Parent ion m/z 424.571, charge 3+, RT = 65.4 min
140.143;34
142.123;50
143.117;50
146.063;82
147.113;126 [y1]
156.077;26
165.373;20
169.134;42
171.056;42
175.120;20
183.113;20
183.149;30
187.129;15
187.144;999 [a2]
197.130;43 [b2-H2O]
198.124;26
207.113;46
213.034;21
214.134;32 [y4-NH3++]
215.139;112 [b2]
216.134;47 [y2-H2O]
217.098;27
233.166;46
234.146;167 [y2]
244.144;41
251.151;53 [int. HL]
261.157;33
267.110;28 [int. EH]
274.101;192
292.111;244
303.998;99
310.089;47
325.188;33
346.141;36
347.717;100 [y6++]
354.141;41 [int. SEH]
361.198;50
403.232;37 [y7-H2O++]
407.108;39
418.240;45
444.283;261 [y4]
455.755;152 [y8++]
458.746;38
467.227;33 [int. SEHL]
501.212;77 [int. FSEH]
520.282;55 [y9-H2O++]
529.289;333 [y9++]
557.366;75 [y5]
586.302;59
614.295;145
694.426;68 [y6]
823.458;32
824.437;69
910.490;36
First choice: TIFSEHLPLSK (0.99)
Mods: none
Molecular formula: C59H94N14O17
Explained intensity: 61%
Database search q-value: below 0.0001
From protein: Exosome complex exonuclease RRP44 (DIS3, F1N1R4)
Position in protein: 226-236

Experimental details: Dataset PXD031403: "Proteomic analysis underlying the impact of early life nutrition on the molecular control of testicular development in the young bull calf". Biological source: Bos taurus. Sample conditions: material: testes parenchyma. Digestion was done with trypsin. Acquired on Q Exactive with HCD.